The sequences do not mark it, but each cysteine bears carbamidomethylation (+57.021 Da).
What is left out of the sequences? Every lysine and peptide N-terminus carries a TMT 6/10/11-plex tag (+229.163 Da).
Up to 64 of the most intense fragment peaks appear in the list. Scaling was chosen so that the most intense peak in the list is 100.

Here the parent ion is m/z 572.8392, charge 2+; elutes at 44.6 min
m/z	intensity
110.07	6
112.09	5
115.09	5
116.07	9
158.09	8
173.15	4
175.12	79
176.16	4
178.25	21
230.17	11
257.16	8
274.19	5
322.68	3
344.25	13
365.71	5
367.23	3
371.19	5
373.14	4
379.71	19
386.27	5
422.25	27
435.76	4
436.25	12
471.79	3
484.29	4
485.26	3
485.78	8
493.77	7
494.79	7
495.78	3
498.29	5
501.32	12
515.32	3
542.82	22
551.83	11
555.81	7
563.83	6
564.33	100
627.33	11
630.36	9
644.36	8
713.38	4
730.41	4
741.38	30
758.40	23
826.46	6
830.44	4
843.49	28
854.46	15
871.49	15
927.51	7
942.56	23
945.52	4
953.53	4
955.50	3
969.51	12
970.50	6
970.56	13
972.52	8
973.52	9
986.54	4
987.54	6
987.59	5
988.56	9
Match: REENIVR
Assignment confidence: 99%
Competing matches: -
Molecular formula: C45[13C]4H86N15[15N]O15 | Calculated monoisotopic mass: 1143.6563 Da | Precursor mass error: +6.6 ppm | Bond coverage: 6 of 6 | Protein match: GTP diphosphokinase (Dhaf_3609, B8FQT9) | Position in protein: 479-485 | Precursor neutral mass: 1143.664 Da | Order not fixed by the main ion series: none
Ion assignments:
mz,ion
112.09,imm R-NH3
158.09,y1-NH3
175.12,y1
230.17,tag ion
257.16,y2-NH3
274.19,y2
371.19,b4-NH3(2+)
373.14,EEN internal
379.71,b4(2+)
386.27,b1
436.25,b5(2+)
484.29,y4-NH3
485.78,b6(2+)
498.29,b2-NH3
501.32,y4
515.32,b2
563.83,parent-H2O(2+)
564.33,parent-NH3(2+)
627.33,b3-NH3
630.36,y5
644.36,b3
730.41,a4
741.38,b4-NH3
758.40,b4
843.49,a5
854.46,b5-NH3
871.49,b5
942.56,a6
953.53,b6-NH3
970.56,b6

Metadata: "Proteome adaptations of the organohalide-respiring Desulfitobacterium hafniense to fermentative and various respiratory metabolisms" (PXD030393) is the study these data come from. Species: Desulfitobacterium hafniense DCB-2. Digested with trypsin. Mass spectrometer: Orbitrap Fusion Lumos. Fragmentation method: HCD.